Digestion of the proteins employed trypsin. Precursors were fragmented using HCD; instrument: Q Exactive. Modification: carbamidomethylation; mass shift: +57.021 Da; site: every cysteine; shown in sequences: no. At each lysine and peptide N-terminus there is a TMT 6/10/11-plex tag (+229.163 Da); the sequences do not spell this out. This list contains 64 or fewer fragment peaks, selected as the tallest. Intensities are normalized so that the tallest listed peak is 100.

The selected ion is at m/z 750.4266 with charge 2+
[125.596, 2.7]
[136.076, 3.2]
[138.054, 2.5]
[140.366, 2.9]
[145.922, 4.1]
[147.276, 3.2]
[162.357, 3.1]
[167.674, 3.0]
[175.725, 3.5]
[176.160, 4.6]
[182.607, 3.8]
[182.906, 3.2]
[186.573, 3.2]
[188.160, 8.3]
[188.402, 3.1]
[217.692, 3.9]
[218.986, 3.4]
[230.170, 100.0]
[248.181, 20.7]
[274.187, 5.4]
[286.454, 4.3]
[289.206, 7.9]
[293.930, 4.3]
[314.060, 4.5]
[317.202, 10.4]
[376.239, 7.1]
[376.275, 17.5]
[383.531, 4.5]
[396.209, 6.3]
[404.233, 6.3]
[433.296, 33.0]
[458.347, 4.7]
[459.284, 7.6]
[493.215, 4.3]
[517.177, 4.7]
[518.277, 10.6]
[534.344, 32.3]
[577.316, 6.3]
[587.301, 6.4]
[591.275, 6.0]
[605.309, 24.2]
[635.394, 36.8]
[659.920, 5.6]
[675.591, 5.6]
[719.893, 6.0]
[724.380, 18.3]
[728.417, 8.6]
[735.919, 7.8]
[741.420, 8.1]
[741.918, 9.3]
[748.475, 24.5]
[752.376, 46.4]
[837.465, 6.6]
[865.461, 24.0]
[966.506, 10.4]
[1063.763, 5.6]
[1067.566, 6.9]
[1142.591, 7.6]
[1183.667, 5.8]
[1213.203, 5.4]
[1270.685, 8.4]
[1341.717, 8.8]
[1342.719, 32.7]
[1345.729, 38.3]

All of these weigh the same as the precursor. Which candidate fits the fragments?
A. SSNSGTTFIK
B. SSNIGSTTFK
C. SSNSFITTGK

Choose C, SSNSFITTGK.

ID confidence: 99%
Assignments:
ion	m/z
cleaved tag	230.170
a1	289.206
b1	317.202
a2	376.239
y1	376.275
b2	404.233
y2	433.296
b3	518.277
y3	534.344
a4	577.316
b4-H2O	587.301
b4	605.309
y4	635.394
a5	724.380
prec-H2O 2+	741.420
prec-NH3 2+	741.918
y5	748.475
b5	752.376
a6	837.465
b6	865.461
b7	966.506